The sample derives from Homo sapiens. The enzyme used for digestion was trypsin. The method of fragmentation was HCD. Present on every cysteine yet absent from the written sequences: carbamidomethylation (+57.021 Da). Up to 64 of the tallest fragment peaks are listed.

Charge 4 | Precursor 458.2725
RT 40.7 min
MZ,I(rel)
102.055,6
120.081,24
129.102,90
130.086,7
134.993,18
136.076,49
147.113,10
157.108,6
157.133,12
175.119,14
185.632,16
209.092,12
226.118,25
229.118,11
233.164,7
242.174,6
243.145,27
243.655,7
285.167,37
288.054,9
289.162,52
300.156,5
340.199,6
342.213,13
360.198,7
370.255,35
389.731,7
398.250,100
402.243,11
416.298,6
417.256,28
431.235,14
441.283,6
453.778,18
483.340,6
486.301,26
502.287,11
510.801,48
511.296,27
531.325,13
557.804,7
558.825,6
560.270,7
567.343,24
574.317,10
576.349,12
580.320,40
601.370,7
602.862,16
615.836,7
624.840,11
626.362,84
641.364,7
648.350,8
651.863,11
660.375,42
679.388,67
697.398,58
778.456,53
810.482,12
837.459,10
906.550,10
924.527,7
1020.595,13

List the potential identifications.
RQIIDAINKVVYKGGR
Estimated confidence: 99%
Not ruled out: -

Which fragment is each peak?
175.119,y1+
289.162,y3+
417.256,y4+
580.320,y5+
679.388,y6+
340.199,y6++
778.456,y7+
389.731,y7++
906.550,y8+
453.778,y8++
1020.595,y9+
510.801,y9++
567.343,y10++
602.862,y11++
402.243,y11+++
660.375,y12++
285.167,b2+
398.250,b3+
626.362,b5+
697.398,b6+
810.482,b7+
924.527,b8+
576.349,b10++
157.108,y1-H2O+
502.287,y9-NH3++
558.825,y10-NH3++
651.863,y12-NH3++
370.255,a3+
229.118,internal ID
243.145,internal NK
300.156,internal IDA
342.213,internal NKV
441.283,internal NKVV
136.076,immonium Y

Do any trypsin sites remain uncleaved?
Yes, 3; the enzyme did not cut after R1, K9 and K13.

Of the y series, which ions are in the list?
y1, y3, y4, y5, y6, y7, y8, y9, y10, y11 and y12.

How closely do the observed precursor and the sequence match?
Theoretical m/z 458.2732; mass error -1.4 ppm.